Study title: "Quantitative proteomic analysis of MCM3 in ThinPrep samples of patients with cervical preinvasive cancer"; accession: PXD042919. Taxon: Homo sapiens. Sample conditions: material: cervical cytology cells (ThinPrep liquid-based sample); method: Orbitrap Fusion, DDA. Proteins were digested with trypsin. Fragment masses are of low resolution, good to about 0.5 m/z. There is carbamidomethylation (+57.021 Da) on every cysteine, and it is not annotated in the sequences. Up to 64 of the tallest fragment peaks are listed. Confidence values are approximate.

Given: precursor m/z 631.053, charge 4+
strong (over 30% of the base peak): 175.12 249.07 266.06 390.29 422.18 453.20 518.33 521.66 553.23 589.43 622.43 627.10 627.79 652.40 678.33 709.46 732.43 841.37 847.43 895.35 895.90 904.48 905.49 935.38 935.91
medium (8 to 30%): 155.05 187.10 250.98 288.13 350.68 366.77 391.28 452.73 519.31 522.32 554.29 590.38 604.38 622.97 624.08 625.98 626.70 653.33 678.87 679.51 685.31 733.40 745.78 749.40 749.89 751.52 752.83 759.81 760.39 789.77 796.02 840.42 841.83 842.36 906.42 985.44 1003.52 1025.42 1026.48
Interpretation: HQGVMVGMGQKDSYVGDE(+14.02)AQSKR - 0.90
PTMs: methylation on E18 | Theoretical neutral mass: 2520.1849 Da | Share of listed intensity explained: 65% | Bonds covered: 18 of 22 | Order not fixed by the main ion series: H1-Q2, G3-V4, G9-Q10, S21-K22
Matched peaks:
| m/z | ion |
|---|---|
| 904.48 | y8+ |
| 589.43 | y5+ |
| 553.23 | b5+ |
| 518.33 | y4+ |
| 709.46 | b7+ |
| 905.49 | y8+ M+1 |
| 935.91 | y17++ |
| 266.06 | b2+ |
| 732.43 | y6+ |
| 390.29 | y3+ |
| 652.40 | b6+ |
| 895.90 | b17++ |
| 175.12 | y1+ |
| 422.18 | b4+ |
| 678.33 | b13++ |
| 249.07 | b2-NH3+ |
| 841.37 | y15++ |
| 847.43 | y7+ |
| 627.79 | y11++ |
| 752.83 | y21+++ |
| 840.42 | b8+ |
| 590.38 | y5+ M+1 |
| 1025.42 | b10+ |
| 452.73 | y8++ or b13+++ |
| 759.81 | b14++ |
| 733.40 | y6+ M+1 |
| 1003.52 | y9+ |
| 625.98 | b12-H2O++ |
| 653.33 | b6+ M+1 |
| 554.29 | b5+ M+1 |
| 366.77 | y6++ |
| 985.44 | y18++ or y9-H2O+ |
| 685.31 | y12++ |
| 391.28 | y3+ M+1 |
| 519.31 | y4+ M+1 |
| 1026.48 | b10+ M+1 |